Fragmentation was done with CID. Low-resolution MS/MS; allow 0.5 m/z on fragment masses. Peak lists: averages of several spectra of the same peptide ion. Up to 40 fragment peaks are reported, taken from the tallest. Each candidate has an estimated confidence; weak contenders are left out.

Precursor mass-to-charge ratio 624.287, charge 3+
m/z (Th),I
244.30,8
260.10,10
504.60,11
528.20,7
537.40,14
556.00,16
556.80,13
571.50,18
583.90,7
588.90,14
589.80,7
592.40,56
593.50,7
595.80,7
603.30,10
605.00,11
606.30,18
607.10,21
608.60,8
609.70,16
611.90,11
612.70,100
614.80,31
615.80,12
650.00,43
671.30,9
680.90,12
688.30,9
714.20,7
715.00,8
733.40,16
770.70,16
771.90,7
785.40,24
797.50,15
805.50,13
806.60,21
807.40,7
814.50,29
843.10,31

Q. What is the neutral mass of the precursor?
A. The m/z less the proton mass (1.00728), all multiplied by 3, is 1869.839 Da.

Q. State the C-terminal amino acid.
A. Lysine (K).

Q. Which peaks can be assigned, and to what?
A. 244.30: b2, 260.10: y2, 592.40: y10²⁺, 650.00: y11²⁺, 688.30: b6, 714.20: y12²⁺, 733.40: y6, 797.50: b14-H2O²⁺, 805.50: y14-H2O²⁺, 806.60: b14²⁺, 814.50: y14²⁺, 843.10: y15²⁺

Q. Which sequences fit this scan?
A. WGSLEDAHEIDNEDLK
Reliability: 0.99